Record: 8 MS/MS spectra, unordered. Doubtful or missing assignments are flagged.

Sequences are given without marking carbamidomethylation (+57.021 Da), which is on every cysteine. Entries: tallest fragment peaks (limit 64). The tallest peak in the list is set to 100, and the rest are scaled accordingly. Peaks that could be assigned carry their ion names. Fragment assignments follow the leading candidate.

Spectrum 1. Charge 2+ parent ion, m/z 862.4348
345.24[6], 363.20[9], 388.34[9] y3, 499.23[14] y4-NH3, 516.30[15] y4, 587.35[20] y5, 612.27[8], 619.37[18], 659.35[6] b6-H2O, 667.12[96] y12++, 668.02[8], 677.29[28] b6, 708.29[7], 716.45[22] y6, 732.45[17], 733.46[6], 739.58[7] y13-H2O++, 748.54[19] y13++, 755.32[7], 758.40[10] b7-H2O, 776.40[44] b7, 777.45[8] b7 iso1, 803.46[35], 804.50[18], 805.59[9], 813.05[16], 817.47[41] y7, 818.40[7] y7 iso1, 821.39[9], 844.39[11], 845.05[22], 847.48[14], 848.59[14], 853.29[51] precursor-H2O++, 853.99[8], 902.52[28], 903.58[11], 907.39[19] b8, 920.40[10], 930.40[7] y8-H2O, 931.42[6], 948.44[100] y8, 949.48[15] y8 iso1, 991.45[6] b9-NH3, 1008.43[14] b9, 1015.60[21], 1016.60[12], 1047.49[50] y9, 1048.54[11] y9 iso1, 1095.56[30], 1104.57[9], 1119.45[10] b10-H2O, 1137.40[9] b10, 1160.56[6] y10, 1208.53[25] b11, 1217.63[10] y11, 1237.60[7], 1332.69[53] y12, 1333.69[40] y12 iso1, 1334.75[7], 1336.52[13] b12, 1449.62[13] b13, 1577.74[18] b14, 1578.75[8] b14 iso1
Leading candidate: DLYDGLVMTEAQLQK
Conf.: very strong
Formula: C75H122N18O26S; Monoisotopic mass: 1722.8498 Da; Cleavages seen: 13 of 14

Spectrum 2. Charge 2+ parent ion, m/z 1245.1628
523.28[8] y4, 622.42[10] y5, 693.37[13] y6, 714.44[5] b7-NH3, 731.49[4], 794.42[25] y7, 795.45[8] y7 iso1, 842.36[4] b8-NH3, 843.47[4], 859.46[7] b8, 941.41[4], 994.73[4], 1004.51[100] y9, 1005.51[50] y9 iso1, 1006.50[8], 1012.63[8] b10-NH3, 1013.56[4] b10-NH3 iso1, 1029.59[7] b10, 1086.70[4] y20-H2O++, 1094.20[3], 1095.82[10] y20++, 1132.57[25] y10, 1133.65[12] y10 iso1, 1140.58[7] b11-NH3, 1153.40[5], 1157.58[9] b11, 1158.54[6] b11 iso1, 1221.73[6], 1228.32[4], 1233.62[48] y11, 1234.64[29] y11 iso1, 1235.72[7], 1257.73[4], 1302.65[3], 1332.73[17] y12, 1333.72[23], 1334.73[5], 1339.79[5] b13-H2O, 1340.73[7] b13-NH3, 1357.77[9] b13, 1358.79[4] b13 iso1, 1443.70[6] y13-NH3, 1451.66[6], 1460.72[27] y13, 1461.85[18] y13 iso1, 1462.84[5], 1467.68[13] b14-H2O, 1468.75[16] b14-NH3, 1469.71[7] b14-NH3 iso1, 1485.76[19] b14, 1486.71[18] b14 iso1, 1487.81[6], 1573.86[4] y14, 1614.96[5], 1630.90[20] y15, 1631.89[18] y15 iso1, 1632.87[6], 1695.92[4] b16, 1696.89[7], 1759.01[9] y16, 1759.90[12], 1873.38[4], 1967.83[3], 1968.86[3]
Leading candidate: ALDFGNLQGLQVTQPITAVQGYR
Conf.: very strong
Formula: C111H177N31O34; Monoisotopic mass: 2488.3074 Da; Cleavages seen: 13 of 22

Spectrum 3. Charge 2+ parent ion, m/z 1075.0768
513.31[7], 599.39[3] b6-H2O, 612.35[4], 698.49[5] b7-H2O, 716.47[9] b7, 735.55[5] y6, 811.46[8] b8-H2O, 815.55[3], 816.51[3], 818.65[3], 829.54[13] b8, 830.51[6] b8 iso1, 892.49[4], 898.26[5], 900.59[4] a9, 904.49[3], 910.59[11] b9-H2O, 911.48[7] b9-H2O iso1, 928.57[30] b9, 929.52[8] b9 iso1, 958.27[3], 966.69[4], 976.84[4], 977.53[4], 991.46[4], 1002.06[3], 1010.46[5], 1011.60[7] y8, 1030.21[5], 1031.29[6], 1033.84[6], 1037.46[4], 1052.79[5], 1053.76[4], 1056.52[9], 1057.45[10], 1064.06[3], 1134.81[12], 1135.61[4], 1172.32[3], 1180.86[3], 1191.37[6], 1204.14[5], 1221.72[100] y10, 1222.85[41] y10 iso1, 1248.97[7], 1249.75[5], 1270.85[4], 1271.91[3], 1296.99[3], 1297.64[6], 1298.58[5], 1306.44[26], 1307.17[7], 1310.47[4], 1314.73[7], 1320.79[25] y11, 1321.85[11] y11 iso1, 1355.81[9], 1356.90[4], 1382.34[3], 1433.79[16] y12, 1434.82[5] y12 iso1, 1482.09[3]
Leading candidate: SSDVLDVLVPILYFLNDAR
Conf.: strong
Formula: C99H157N23O30; Monoisotopic mass: 2148.1467 Da; Cleavages seen: 5 of 18

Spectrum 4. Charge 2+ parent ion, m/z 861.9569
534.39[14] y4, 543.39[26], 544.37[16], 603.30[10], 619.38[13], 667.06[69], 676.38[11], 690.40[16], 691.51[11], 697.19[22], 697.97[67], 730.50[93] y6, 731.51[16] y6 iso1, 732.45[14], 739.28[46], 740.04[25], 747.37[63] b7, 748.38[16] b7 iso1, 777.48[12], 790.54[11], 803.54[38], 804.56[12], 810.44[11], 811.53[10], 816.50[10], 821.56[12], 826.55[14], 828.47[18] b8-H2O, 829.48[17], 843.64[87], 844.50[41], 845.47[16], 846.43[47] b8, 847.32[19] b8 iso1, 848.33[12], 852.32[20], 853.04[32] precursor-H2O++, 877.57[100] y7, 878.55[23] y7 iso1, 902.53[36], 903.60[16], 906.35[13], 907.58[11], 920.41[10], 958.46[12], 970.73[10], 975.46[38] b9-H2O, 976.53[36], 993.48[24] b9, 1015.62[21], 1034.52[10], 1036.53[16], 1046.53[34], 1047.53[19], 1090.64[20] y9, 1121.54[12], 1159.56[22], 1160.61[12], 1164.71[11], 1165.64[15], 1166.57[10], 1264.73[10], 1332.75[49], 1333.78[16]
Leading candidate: VTTDSENVFPVFVLR
Conf.: strong
Alternatives: ADGFPGYLVAINLGTSK (very weak)
Formula: C79H123N19O24; Monoisotopic mass: 1721.8988 Da; Cleavages seen: 5 of 14; Protein's organism: Magallana gigas

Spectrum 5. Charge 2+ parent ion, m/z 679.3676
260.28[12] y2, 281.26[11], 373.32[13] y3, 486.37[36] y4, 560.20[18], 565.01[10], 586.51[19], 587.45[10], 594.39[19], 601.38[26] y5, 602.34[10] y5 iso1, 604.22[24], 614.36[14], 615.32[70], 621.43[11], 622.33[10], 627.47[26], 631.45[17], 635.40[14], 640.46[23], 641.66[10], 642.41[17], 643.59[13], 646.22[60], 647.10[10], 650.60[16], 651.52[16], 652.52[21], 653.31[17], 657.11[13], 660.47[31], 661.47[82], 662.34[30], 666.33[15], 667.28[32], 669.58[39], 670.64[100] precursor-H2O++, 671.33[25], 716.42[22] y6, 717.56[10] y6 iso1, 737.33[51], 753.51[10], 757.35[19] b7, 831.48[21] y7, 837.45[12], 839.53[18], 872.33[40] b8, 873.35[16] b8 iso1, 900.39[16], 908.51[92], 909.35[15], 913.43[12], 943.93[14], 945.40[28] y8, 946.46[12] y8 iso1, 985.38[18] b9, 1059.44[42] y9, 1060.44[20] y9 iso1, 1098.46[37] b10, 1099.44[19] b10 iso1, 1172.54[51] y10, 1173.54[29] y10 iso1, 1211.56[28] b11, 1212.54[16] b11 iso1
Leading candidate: GKLNNDDDILIK
Conf.: very strong
Formula: C58H100N16O21; Monoisotopic mass: 1356.7249 Da; Cleavages seen: 10 of 11

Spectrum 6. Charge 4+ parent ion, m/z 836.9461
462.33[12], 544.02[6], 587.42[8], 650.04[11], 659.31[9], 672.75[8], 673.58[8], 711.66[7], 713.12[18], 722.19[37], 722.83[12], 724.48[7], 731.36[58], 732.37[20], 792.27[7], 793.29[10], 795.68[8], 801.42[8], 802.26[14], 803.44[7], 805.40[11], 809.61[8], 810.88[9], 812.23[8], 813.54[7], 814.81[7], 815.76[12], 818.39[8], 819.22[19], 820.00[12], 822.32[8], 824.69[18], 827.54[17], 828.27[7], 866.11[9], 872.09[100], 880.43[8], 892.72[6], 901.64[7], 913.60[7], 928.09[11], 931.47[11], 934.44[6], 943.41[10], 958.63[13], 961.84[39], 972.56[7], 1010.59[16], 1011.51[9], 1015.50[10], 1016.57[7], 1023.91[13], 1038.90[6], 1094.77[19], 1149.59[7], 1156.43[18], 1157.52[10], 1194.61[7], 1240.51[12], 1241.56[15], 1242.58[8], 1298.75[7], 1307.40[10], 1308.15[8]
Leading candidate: unidentified

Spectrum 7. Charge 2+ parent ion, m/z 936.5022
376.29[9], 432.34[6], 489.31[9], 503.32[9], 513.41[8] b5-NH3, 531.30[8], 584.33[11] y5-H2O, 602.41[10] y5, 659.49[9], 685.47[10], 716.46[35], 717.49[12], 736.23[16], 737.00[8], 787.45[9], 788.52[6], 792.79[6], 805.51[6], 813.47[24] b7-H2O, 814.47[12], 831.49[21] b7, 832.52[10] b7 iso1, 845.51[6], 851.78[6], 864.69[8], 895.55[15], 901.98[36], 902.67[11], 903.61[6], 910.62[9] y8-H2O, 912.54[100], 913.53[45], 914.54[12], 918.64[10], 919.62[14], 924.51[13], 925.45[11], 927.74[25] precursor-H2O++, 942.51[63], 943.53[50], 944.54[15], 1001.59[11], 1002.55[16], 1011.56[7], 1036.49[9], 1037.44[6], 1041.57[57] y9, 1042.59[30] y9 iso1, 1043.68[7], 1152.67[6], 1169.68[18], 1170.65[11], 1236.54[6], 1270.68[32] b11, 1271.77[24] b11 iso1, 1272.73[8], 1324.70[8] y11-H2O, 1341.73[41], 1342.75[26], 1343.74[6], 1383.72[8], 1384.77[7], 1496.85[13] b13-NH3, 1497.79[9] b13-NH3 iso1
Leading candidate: NDAKTDWLVQVKDALR
Conf.: moderate

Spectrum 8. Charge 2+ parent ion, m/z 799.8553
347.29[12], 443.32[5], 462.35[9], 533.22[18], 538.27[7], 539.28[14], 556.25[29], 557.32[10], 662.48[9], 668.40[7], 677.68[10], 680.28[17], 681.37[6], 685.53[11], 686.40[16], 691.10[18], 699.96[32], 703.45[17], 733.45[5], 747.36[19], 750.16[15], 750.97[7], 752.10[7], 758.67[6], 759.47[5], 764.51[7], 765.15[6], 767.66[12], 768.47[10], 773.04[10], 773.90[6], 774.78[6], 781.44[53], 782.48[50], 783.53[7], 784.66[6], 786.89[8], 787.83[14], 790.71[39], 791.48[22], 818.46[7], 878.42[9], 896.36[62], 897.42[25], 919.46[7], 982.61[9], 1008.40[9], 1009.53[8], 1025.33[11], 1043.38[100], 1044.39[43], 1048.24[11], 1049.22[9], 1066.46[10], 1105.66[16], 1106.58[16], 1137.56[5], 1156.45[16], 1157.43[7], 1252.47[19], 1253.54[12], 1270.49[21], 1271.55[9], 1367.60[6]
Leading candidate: no reliable match

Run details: The biological source of the sample is Magallana gigas. Conditions of this sample: material: gill mitochondria; extract: phosphoprotein-enriched mitochondrial proteins. Digestion of the proteins employed trypsin. Fragment tolerance: 0.5 m/z.